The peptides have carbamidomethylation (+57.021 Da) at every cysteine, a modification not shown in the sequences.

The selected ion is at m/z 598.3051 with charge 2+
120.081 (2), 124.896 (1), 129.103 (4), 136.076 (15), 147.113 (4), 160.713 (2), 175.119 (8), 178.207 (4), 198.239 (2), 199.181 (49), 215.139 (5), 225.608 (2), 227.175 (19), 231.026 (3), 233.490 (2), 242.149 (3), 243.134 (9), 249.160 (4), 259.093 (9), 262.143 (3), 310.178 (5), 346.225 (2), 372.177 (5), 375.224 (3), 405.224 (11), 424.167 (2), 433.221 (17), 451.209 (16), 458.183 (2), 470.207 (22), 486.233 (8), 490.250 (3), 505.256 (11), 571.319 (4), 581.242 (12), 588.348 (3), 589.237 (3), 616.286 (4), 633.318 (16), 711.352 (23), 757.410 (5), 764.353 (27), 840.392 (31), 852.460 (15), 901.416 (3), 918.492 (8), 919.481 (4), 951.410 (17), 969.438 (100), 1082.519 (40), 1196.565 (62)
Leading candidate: ILEEIQCYK [99%]
PTMs: only the fixed ones; Elemental formula: C53H86N12O17S; Calculated mass: 1194.5955 Da; Bond coverage: 7 of 8; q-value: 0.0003; Stretches of unproven order: I5-Q6
Explained peaks: y1-H2O = 129.103, Y immonium = 136.076, y1 = 147.113, a2 = 199.181, int(LE-CO) = 215.139, b2 = 227.175, int(IQ) = 242.149, int(LE) = 243.134, int(EE) = 259.093, y2 = 310.178, int(LEE) = 372.177, y3 = 470.207, y4-NH3 = 581.242, y5 = 711.352, y6 = 840.392, y7 = 969.438, y8 = 1082.519

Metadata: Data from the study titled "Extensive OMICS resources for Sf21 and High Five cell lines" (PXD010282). Species in the dataset: Spodoptera frugiperda and Trichoplusia ni. Experimental condition: strain: High Five; material: cells; extract: tryptic peptides, high pH reversed-phase prefractionated; method: MaxQuant Andromeda peak list, HCD FTMS. Cleaved with trypsin. Fragment peaks have been charge-reduced to 1+ wherever their charge could be determined.